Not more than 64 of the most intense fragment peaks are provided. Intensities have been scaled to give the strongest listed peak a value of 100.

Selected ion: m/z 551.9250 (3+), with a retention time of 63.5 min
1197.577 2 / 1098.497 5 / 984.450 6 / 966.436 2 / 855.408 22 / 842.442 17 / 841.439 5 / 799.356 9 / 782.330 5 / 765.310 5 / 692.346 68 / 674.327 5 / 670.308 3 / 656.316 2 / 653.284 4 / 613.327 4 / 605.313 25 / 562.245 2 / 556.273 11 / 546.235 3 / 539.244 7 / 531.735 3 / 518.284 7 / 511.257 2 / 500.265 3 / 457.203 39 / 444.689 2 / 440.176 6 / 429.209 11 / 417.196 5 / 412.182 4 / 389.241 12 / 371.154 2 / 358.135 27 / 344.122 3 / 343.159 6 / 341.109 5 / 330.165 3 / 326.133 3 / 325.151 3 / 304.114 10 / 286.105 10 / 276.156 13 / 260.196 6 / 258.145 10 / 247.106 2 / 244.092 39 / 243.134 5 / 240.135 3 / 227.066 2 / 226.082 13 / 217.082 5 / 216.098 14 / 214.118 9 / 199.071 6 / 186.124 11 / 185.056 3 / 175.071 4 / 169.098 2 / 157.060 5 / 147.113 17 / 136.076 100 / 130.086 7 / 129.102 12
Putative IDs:
* NENVVNEYSSELEK - very high
PTMs: none | Theoretical neutral mass: 1652.7530 Da | Precursor error: +0.1 ppm | Explained intensity: 88% | From protein: Fibrinogen beta chain (FGB, P02675) | Residues: 165-178 | Protein's organism: Homo sapiens
Fragment annotation:
129.102,y1-18
130.086,y1-17
136.076,Y immonium
147.113,y1
157.060,int(SS-18)
175.071,int(SS)
186.124,int(NV-28)
199.071,int(SE-18)
214.118,int(NV)
216.098,a2
217.082,int(SE)
226.082,b2-18
227.066,b2-17
243.134,int(EL)
244.092,b2
258.145,y2-18
276.156,y2
286.105,int(SSE-18)
304.114,int(SSE)
325.151,int(ENV-18)
330.165,int(SEL)
341.109,b3-17
343.159,int(ENV)
358.135,b3
389.241,y3
417.196,int(SSEL)
429.209,a4
440.176,b4-17
457.203,b4
500.265,y4-18
518.284,y4
539.244,b5-17
556.273,b5
605.313,y5
653.284,b6-17
670.308,b6
674.327,y6-18
692.346,y6
782.330,b7-17
799.356,b7
855.408,y7
966.436,y8-18
984.450,y8
1098.497,y9

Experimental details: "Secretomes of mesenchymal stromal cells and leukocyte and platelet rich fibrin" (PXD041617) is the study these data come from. Source organism: Homo sapiens. Recorded for this sample: material: L-PRF conditioned medium; extract: conditioned medium, 3 kDa ultrafiltration. The digestion used trypsin. Instrument used: LTQ Orbitrap Elite. Fragmentation used: HCD.